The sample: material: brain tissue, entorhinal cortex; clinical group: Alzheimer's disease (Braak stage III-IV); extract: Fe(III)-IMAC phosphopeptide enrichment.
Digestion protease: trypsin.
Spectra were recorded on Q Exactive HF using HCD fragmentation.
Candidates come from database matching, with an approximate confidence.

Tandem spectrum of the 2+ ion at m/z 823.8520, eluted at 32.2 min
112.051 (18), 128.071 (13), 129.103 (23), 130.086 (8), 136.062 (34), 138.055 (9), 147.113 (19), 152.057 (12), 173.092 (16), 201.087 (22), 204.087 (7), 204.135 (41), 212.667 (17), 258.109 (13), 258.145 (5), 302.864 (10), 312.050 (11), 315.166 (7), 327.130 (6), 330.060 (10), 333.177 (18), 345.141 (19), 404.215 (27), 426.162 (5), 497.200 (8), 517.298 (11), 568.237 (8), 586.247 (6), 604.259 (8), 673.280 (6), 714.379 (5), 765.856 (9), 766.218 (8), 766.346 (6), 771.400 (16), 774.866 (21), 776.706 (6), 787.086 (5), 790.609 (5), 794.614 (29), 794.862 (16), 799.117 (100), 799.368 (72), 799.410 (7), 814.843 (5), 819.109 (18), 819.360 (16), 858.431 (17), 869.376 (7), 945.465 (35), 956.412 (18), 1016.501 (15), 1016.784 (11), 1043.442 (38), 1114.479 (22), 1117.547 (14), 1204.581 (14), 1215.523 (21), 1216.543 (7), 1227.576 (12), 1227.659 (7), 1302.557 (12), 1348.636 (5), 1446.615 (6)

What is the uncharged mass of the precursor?
1645.689 Da, obtained as 2 × (m/z − 1.00728).

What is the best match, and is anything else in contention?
{"AEGSSTASSGS(ph)QLAEGK": 0.99}

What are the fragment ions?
[(204.135, "y2"), (1043.442, "y10"), (945.465, "y10-H3PO4"), (404.215, "y4"), (129.103, "y1-H2O"), (201.087, "b2"), (1114.479, "y11"), (1215.523, "y12"), (774.866, "precursor-H3PO4^2+"), (147.113, "y1"), (345.141, "b4"), (956.412, "y9"), (333.177, "y3"), (858.431, "y9-H3PO4"), (173.092, "a2"), (771.400, "y8-H3PO4"), (1016.501, "y11-H3PO4"), (1117.547, "y12-H3PO4"), (1204.581, "y13-H3PO4"), (258.109, "b3"), (1302.557, "y13"), (517.298, "y5"), (130.086, "y1-NH3"), (604.259, "b7"), (315.166, "y3-H2O"), (869.376, "y8"), (1216.543, "b14-H3PO4"), (327.130, "b4-H2O"), (673.280, "b8-H2O"), (586.247, "b7-H2O"), (1446.615, "y15"), (814.843, "precursor-H2O^2+"), (714.379, "y7-H3PO4"), (1348.636, "y15-H3PO4")]

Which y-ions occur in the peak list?
y1, y2, y3, y4, y5, y8, y9, y10, y11, y12, y13 and y15.

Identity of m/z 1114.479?
m/z 1114.479 is labelled y11, which refers to the last 11 residues (ASSGSQLAEGK), charge 1+.